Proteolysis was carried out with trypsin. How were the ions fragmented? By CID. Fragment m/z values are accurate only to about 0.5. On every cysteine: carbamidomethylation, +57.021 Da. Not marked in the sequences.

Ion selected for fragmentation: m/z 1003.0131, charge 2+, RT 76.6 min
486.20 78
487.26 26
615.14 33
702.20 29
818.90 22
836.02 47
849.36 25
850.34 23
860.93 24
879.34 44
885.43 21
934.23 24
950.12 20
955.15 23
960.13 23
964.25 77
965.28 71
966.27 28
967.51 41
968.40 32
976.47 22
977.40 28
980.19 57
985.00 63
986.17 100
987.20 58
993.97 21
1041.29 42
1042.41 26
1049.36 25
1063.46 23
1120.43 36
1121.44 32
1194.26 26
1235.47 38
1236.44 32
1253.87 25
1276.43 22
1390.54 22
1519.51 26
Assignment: VEIESLVDGVDFSEPLTR
Match probability: 90%
Formula: C88H141N21O32
Explained intensity: 39%
Neutral mass: 2004.012 Da
Order not fixed by the main ion series: V1-V7, P15-R18
Marked peaks: 486.20 = y4+; 615.14 = y5+; 702.20 = y6+; 849.36 = y7+; 964.25 = y8+; 1063.46 = y9+; 1120.43 = y10+; 1235.47 = y11+; 885.43 = b8+; 1041.29 = b10+; 1390.54 = b13+; 1519.51 = b14+; 993.97 = p-H2O++; 487.26 = y4+ 13C; 1042.41 = b10+ 13C; 1236.44 = y11+ 13C